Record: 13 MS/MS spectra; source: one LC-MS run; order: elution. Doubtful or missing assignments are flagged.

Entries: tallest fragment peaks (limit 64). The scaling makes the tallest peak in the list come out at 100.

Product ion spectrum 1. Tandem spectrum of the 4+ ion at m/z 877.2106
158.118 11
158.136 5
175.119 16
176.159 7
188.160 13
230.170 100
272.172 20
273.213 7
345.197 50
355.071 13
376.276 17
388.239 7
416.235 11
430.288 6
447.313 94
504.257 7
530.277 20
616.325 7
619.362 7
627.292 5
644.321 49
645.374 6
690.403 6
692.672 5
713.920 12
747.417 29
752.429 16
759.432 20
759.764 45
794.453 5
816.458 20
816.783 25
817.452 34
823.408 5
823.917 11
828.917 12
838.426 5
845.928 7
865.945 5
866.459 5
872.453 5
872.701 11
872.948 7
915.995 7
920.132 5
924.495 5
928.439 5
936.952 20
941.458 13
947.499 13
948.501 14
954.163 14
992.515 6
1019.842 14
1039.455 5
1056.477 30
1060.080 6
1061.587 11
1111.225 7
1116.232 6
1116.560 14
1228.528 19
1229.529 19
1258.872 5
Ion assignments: 230.170 whole tag, 345.197 b1, 376.276 y1, 388.239 a2, 416.235 b2, 430.288 y2-NH3, 447.313 y2, 530.277 b3, 616.325 a4, 619.362 y4, 627.292 b4-NH3, 644.321 b4, 645.374 int(DAK(tmt)T), 690.403 y5, 747.417 y6, 752.429 y11++, 759.432 y16+++, 759.764 y16+++ isotope, 816.458 y12++, 816.783 y18+++, 828.917 b12++, 872.453 prec-NH3++++, 872.701 prec-NH3++++ isotope, 872.948 prec-NH3++++ 2nd isotope, 924.495 y14++, 928.439 b14-NH3++, 936.952 b14++, 941.458 b7, 947.499 y8, 948.501 y8 isotope, 954.163 y22+++, 1019.842 b24+++, 1039.455 b8-NH3, 1056.477 b8, 1228.528 b10, 1229.529 b10 isotope
Putative peptide: (tmt)-DANNPAEN(deam)GDAK(tmt)TDQAQK(tmt)AEGAGDAK(tmt) selected as M+2
Certainty: 90%
Organism: Mus musculus

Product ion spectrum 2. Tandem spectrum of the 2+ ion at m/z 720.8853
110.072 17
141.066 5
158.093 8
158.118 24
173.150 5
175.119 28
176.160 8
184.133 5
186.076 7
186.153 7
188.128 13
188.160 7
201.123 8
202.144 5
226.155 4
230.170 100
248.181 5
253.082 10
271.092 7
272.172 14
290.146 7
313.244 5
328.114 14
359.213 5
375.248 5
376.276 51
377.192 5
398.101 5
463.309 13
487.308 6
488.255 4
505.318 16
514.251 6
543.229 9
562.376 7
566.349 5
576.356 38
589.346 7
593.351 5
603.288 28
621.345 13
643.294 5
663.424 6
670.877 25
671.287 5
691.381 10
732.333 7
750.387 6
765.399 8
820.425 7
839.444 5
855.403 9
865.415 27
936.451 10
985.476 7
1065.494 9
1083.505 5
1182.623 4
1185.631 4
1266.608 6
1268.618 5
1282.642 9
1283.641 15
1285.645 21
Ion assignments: 230.170 whole tag, 376.276 y1, 487.308 y2-H2O, 505.318 y2, 576.356 y3, 593.351 a2, 621.345 b2, 691.381 y4, 750.387 b3, 820.425 y5, 865.415 b4, 936.451 b5, 1065.494 b6
Putative peptide: (tmt)-YK(succ)EDAEK(tmt)
Certainty: 90%

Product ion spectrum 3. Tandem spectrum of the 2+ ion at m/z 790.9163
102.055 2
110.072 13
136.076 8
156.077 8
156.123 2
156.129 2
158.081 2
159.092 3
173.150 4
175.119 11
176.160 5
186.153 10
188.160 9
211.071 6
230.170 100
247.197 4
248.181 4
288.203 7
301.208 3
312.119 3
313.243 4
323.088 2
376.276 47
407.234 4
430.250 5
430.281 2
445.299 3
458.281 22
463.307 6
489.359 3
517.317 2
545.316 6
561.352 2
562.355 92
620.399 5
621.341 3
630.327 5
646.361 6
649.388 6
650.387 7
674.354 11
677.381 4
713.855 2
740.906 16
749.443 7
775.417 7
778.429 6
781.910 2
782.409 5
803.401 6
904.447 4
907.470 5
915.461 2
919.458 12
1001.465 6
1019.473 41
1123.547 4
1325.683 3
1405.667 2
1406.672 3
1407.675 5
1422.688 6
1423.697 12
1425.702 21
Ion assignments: 102.055 E immonium, 159.092 W immonium, 230.170 whole tag, 376.276 y1, 458.281 b1, 517.317 a2, 545.316 b2, 562.355 y2, 646.361 a3, 674.354 b3, 677.381 y3, 778.429 y4, 781.910 prec-H2O++, 803.401 b4, 904.447 b5, 907.470 y5, 1001.465 b6-H2O, 1019.473 b6, 1123.547 y7
Putative peptide: (tmt)-K(succ)SEETDWK(tmt)
Certainty: 90%
Organism: Mus musculus

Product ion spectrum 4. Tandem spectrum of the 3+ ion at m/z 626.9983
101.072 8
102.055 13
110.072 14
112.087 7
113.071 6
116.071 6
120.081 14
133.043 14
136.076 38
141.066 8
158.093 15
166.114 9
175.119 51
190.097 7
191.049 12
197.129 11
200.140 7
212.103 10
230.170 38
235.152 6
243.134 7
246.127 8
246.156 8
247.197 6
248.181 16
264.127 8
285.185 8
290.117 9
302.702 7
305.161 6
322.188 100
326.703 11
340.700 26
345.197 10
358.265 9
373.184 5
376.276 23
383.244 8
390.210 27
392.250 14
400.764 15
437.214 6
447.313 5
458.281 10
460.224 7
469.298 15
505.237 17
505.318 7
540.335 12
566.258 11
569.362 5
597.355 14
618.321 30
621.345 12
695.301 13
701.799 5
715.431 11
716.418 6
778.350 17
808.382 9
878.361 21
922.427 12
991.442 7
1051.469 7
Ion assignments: 101.072 Q immonium, 102.055 E immonium, 112.087 R-NH3 immonium, 120.081 F immonium, 158.093 y1-NH3, 175.119 y1, 230.170 whole tag, 235.152 b3-NH3++, 285.185 b4-H2O++, 305.161 y2-NH3, 322.188 y2, 358.265 b1, 437.214 y3, 469.298 b3-NH3, 566.258 y4, 569.362 b4-H2O, 695.301 y5, 715.431 b5, 808.382 y6, 922.427 y7, 1051.469 y8
Putative peptide: (tmt)-KAGTQIENIEEDFR
Certainty: 95%

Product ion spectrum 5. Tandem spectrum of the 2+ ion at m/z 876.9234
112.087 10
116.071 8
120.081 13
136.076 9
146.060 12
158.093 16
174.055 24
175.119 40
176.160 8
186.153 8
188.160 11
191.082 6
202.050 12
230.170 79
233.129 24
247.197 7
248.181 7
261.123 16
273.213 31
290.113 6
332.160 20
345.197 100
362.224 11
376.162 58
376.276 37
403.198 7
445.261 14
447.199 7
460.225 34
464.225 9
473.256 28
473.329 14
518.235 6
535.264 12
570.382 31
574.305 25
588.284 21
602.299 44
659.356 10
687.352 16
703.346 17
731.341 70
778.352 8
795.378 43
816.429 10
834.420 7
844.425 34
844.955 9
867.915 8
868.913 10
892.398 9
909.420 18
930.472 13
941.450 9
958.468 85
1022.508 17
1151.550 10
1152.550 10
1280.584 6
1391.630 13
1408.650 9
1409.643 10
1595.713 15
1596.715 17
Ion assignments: 112.087 R-NH3 immonium, 136.076 Y immonium, 158.093 y1-NH3, 175.119 y1, 230.170 whole tag, 233.129 int(PY-CO), 261.123 int(PY), 290.113 int(AW(diox)), 332.160 int(PYA), 345.197 b1, 376.162 y2-NH3, 403.198 int(PYAA), 445.261 a2, 447.199 y3-NH3, 464.225 y3, 473.256 b2, 518.235 y4-NH3, 535.264 y4, 574.305 a3, 602.299 b3, 703.346 a4, 731.341 b4, 778.352 y6-NH3, 795.378 y6, 816.429 a5, 844.425 b5, 867.915 prec-H2O++, 892.398 y7-NH3, 909.420 y7, 930.472 a6, 941.450 b6-NH3, 958.468 b6, 1022.508 y8, 1151.550 y9, 1152.550 y9 isotope, 1280.584 y10, 1391.630 y11-NH3, 1408.650 y11, 1409.643 y11 isotope
Putative peptide: (tmt)-DQEELNPYAAW(diox)R
Certainty: 90%
Organism: Mus musculus

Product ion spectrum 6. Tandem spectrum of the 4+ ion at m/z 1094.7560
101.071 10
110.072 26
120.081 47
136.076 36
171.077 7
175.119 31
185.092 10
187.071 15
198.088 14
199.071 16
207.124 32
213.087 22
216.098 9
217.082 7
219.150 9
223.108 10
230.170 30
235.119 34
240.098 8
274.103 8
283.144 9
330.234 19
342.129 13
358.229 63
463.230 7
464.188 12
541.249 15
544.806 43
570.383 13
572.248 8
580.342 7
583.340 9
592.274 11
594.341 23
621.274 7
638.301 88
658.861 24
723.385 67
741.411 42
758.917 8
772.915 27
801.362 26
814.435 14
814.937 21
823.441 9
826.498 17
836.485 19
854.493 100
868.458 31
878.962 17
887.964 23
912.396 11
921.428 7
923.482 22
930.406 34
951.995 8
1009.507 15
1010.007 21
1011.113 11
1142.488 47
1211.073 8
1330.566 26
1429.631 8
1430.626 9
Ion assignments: 101.071 Q immonium, 110.072 H immonium, 120.081 F immonium, 136.076 Y immonium, 175.119 y1, 185.092 int(PD-CO), 187.071 int(EG), 198.088 int(QS-H2O), 199.071 int(SE-H2O), 207.124 int(PH-CO), 213.087 int(PD), 216.098 int(QS), 217.082 int(SE), 230.170 whole tag, 235.119 int(PH), 274.103 int(SEG), 330.234 a1, 342.129 int(PDE), 358.229 b1, 463.230 int(PHVE), 464.188 int(PGGHD), 541.249 y5, 544.806 b8++, 583.340 b3, 592.274 int(PHVEE), 594.341 b9++, 621.274 y6-NH3, 638.301 y6, 658.861 b10++, 723.385 b11++, 741.411 b5, 772.915 b12++, 801.362 y7, 814.435 b13-H2O++, 814.937 b13-H2O++ isotope, 823.441 b13++, 826.498 a6, 836.485 b6-H2O, 854.493 b6, 878.962 b14-H2O++, 887.964 b14++, 912.396 y8-H2O, 923.482 b15++, 930.406 y8, 951.995 b16++, 1009.507 b17++, 1010.007 b17++ isotope, 1142.488 y10, 1330.566 y12, 1429.631 y13, 1430.626 y13 isotope
Putative peptide: (tmt)-QPQGTIPHVEEVTEAGDSEGEQSYFVSTPDEYPGGHDR selected as M+2
Certainty: 98%
Organism: Mus musculus

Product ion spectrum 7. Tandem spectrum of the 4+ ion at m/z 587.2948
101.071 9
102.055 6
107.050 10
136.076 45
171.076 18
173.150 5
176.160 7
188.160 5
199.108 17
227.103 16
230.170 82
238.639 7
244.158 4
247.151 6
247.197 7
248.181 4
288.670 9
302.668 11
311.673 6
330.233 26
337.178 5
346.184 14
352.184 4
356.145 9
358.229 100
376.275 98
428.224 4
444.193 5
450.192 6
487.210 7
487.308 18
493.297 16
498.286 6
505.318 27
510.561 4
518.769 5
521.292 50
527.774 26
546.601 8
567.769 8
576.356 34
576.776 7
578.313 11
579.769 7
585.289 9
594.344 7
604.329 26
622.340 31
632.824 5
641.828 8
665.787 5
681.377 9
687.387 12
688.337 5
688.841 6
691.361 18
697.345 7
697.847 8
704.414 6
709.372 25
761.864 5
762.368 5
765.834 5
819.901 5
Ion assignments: no ion series assigned
Putative peptide: none found

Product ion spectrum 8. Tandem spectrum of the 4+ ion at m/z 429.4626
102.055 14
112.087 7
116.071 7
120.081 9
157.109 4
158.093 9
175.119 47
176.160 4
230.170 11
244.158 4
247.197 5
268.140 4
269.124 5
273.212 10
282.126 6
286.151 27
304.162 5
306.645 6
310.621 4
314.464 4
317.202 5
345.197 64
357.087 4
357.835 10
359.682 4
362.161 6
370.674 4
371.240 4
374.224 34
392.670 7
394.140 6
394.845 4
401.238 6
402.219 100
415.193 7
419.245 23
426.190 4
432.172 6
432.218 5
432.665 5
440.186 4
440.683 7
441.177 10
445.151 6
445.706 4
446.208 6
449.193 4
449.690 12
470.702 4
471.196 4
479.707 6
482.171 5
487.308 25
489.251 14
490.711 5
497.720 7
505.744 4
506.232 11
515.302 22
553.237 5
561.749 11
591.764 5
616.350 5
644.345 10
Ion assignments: no ion series assigned
Putative peptide: no reliable match

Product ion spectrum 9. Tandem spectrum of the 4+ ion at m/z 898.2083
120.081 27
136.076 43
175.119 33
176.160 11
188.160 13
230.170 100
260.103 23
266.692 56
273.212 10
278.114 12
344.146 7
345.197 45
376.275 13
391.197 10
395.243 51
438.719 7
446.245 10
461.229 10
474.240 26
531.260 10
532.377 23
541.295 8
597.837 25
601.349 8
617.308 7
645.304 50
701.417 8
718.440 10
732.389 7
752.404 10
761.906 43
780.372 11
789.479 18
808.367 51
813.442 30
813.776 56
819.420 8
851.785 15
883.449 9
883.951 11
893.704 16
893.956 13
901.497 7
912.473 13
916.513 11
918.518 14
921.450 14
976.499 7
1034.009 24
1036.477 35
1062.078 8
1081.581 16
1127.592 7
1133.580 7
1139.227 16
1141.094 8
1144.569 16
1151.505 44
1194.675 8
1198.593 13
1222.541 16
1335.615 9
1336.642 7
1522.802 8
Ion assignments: 136.076 Y immonium, 175.119 y1, 230.170 whole tag, 266.692 y2++, 278.114 int(NY), 344.146 int(LDD), 345.197 b1, 391.197 int(NYL), 395.243 y5++, 446.245 a2, 474.240 b2, 531.260 b3, 532.377 y2, 541.295 y7++, 597.837 y8++, 601.349 int(K(tmt)QD), 617.308 a4, 645.304 b4, 701.417 y4-NH3, 718.440 y4, 732.389 int(MK(tmt)QD), 761.906 y11++, 780.372 a5, 789.479 y5, 808.367 b5, 813.442 y17+++, 813.776 y17+++ isotope, 819.420 y12++, 851.785 y18+++, 883.449 y13++, 883.951 y13++ isotope, 893.704 prec-NH3++++, 893.956 prec-NH3++++ isotope, 901.497 y6-NH3, 912.473 b12++, 918.518 y6, 921.450 b6, 976.499 b13++, 1034.009 b14++, 1036.477 b7, 1062.078 y14++, 1081.581 y7, 1127.592 y15++, 1151.505 b8, 1194.675 y8, 1222.541 b9, 1335.615 b10, 1522.802 y11
Putative peptide: (tmt)-DEGNYLDDALMK(tmt)QDAQELYEAGEK(tmt)R selected as M+1
Certainty: 99%
Organism: Mus musculus

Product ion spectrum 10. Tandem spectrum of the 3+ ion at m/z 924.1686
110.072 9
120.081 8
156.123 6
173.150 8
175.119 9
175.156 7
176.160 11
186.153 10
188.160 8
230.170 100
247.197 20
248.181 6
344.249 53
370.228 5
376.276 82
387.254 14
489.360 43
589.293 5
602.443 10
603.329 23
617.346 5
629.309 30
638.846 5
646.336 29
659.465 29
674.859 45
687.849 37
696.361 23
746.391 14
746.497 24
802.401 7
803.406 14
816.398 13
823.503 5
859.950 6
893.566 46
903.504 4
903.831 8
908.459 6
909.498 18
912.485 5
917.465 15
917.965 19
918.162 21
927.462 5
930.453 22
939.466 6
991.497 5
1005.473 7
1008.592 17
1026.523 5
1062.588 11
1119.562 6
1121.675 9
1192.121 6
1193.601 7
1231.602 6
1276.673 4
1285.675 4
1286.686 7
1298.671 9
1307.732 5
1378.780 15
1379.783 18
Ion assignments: 120.081 F immonium, 230.170 whole tag, 376.276 y1, 489.360 y2, 602.443 y3, 617.346 y9-NH3++, 659.465 y4, 746.497 y5, 803.406 y13-NH3++, 893.566 y6, 1008.592 y7, 1062.588 y16++, 1121.675 y8, 1192.121 y19++, 1307.732 y10, 1378.780 y11, 1379.783 y11 isotope
Putative peptide: (tmt)-RSGDGK(tmt)SEDAGELDFSGLLK(tmt) selected as M+2
Certainty: 90%
Organism: Mus musculus

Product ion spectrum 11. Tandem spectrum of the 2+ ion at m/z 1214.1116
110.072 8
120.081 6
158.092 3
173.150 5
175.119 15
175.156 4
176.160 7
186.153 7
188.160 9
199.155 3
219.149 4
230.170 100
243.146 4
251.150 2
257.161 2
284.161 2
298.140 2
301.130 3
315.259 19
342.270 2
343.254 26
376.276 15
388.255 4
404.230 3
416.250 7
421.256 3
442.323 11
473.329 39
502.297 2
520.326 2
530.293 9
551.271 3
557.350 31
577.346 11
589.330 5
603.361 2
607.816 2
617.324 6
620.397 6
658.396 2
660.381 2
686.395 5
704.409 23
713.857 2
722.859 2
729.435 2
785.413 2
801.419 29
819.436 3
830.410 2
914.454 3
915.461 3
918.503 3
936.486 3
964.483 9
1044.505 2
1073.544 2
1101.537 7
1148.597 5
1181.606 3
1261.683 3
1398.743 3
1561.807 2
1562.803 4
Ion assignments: 110.072 H immonium, 120.081 F immonium, 158.092 y1-NH3, 175.119 y1, 230.170 whole tag, 257.161 y2-NH3, 315.259 a1, 343.254 b1, 404.230 y3-NH3, 421.256 y3, 442.323 b2, 520.326 y4, 557.350 b3, 603.361 y5-CH4SO, 658.396 a4, 686.395 b4, 704.409 y6-CH4SO, 713.857 b10-H2O++, 722.859 b10++, 801.419 b5, 819.436 y7-CH4SO, 918.503 y8-CH4SO, 936.486 a6, 964.483 b6, 1073.544 a7, 1101.537 b7, 1148.597 y10-CH4SO, 1181.606 prec-CH4SO++, 1261.683 y11-CH4SO, 1398.743 y12-CH4SO, 1561.807 y13-CH4SO, 1562.803 y13-CH4SO isotope
Putative peptide: (tmt)-IVDEDYHLTEVDTM(ox)VFVR selected as M+1
Certainty: 99%
Organism: Mus musculus

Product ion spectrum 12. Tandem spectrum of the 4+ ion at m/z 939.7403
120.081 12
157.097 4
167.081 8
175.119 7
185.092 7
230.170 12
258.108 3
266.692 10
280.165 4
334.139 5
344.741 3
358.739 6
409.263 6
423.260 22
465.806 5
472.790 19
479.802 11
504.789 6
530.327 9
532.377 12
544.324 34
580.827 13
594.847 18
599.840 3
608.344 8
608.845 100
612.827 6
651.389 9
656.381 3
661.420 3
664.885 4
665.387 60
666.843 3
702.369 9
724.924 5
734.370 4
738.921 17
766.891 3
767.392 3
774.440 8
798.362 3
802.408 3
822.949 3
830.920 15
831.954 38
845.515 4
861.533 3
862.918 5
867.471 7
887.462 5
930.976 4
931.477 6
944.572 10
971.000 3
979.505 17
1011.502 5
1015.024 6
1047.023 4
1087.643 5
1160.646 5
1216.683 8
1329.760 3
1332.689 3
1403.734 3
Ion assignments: 120.081 F immonium, 157.097 int(PS-CO), 167.081 int(PS-H2O), 175.119 y1, 185.092 int(PS), 230.170 whole tag, 258.108 int(ADA), 266.692 y2++, 334.139 int(FAD), 358.739 b2++, 423.260 b3++, 472.790 y6-CH4SO++, 479.802 b4++, 504.789 y6++, 532.377 y2, 544.324 b5++, 580.827 y8-CH4SO++, 599.840 b6-H2O++, 608.845 b6++, 612.827 y8++, 656.381 b7-H2O++, 661.420 y3, 665.387 b7++, 702.369 y11-CH4SO++, 734.370 y11++, 738.921 b8++, 774.440 b9++, 822.949 b10-H2O++, 830.920 y14-CH4SO++, 831.954 b10++, 845.515 b3, 861.533 y5, 862.918 y14++, 867.471 b11++, 944.572 y6-CH4SO, 979.505 y17-CH4SO++, 1011.502 y17++, 1015.024 y18-CH4SO++, 1047.023 y18++, 1087.643 b5, 1160.646 y8-CH4SO, 1216.683 b6, 1329.760 b7, 1332.689 y10-CH4SO, 1403.734 y11-CH4SO
Putative peptide: (tmt)-K(tmt)EELEELFADAPSLGAEAGDTDM(ox)SIEK(tmt)R selected as M+1
Certainty: 99%
Organism: Mus musculus

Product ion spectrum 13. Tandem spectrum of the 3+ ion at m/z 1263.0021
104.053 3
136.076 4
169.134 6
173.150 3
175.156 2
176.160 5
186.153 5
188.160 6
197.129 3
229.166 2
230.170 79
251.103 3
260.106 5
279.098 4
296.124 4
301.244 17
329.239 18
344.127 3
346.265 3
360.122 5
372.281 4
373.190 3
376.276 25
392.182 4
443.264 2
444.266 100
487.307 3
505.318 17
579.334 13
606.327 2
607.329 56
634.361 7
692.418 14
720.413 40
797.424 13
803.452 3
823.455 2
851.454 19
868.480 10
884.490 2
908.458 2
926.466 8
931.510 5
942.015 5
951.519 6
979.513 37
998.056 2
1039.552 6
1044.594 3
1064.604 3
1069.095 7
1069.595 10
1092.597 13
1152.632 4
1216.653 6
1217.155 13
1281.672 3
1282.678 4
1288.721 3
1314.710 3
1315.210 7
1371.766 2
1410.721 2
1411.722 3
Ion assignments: 104.053 M immonium, 136.076 Y immonium, 169.134 int(PV-CO), 197.129 int(PV), 230.170 whole tag, 251.103 int(DY-CO), 260.106 int(MQ), 279.098 int(DY), 301.244 a1, 329.239 b1, 360.122 int(PM(ox)D), 373.190 int(IMQ), 376.276 y1, 392.182 int(DYI), 444.266 b2, 487.307 y2-H2O, 505.318 y2, 579.334 a3, 607.329 b3, 634.361 y3, 692.418 a4, 720.413 b4, 797.424 y4, 823.455 a5, 851.454 b5, 884.490 y10++, 908.458 y5-H2O, 926.466 y5, 942.015 y11++, 951.519 a6, 979.513 b6, 1039.552 y6, 1064.604 a7, 1069.595 y14++, 1092.597 b7, 1152.632 y7, 1281.672 y8, 1282.678 y8 isotope, 1288.721 b9, 1410.721 y9, 1411.722 y9 isotope
Putative peptide: (tmt)-VDYIMQLPVPM(ox)DAALN(deam)K(tmt)EELLEYEEK(tmt) selected as M+2
Certainty: 65%
Not ruled out: (tmt)-VDYIMQLPVPM(ox)DAALNK(tmt)EELLEYEEK(tmt) selected as M+3, 20%
A deamidated peptide is hard to tell from a heavier isotope of the unmodified one.
Organism: Mus musculus

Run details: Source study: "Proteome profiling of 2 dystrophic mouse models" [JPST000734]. Taxon: Mus musculus. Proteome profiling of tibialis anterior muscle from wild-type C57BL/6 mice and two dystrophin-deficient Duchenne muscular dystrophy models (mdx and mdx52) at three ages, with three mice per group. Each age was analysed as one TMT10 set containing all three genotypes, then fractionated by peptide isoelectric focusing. Conditions of this sample: strain: C57BL/6 background; material: tibialis anterior muscle; health: mixed: healthy and Duchenne muscular dystrophy models; time: 80 weeks of age; multiplexed genotypes: wild type, mdx, mdx52 (3 mice each); fraction: IEF fraction 21. Digest: trypsin. Acquisition: HCD on Q Exactive.